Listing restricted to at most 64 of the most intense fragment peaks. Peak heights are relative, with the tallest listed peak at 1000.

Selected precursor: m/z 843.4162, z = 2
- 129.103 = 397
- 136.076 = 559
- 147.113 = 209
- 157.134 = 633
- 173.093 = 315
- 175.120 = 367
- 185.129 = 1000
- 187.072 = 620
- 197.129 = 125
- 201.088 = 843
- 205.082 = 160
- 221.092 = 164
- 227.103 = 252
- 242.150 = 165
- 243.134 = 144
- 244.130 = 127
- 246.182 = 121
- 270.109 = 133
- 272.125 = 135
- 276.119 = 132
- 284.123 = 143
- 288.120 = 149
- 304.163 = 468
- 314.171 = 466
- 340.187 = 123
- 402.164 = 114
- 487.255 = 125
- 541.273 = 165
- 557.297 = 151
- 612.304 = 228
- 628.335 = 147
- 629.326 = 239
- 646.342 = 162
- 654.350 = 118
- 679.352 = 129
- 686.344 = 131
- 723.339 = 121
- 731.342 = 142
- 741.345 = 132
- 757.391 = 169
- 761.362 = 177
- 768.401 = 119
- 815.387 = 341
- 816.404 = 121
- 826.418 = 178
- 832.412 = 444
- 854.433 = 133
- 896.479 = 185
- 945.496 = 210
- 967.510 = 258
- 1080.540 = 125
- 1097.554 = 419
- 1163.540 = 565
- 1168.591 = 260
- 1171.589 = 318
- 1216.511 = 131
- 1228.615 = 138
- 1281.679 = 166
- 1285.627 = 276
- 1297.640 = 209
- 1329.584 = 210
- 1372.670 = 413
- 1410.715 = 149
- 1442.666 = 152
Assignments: y2 +EG (205.082) | y3 +A (276.119) | y6 +KLE (646.342) | y7 +D (761.362) | y8 +A (832.412) | y9 +L (945.496) | y11 +PE (1171.589) | y12 +G (1228.615) | y13 +G (1285.627) | y14 +S (1372.670) | b2 +IA (185.129) | b3 +E (314.171) | b7 (612.304) | b8 +E (741.345) | b9 +L (854.433) | b12 +ADK (1168.591) | b13 +L (1281.679) | b14 +E (1410.715) | y2-H2O (187.072) | y6-H2O (628.335) | y6-NH3 (629.326) | y8-NH3 (815.387) | b8-H2O (723.339) | a2 (157.134) | int. AE-CO (173.093) | int. AE (201.088) | int. PE (227.103) | int. EL (243.134) | int. DK (244.130) | int. AES-H2O (270.109) | int. AES (288.120) | int. PEL (340.187) | int. PELADK (654.350)
Call: IAESGGPELADKLEAEG, almost certain
Modifications: none
Formula: C71H116N18O29
Calculated monoisotopic mass: 1684.8156 Da
Explained intensity: 58%
Cleavages seen: 14 of 16
Source protein: ABC transporter domain-containing protein (SRIMR7_31535, A0ABY3Z8R0)
Protein positions: 227-243
Residues the ladder does not order: I1-A2, E16-G17

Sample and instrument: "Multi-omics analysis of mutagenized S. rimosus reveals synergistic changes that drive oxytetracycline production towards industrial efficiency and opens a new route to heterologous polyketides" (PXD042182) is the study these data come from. The sample analysed here came from Streptomyces rimosus subsp. rimosus. Experimental condition: material: cells. Protease: trypsin. MS used: Q Exactive HF. Fragments with a clear isotope pattern were recalculated as singly charged ions.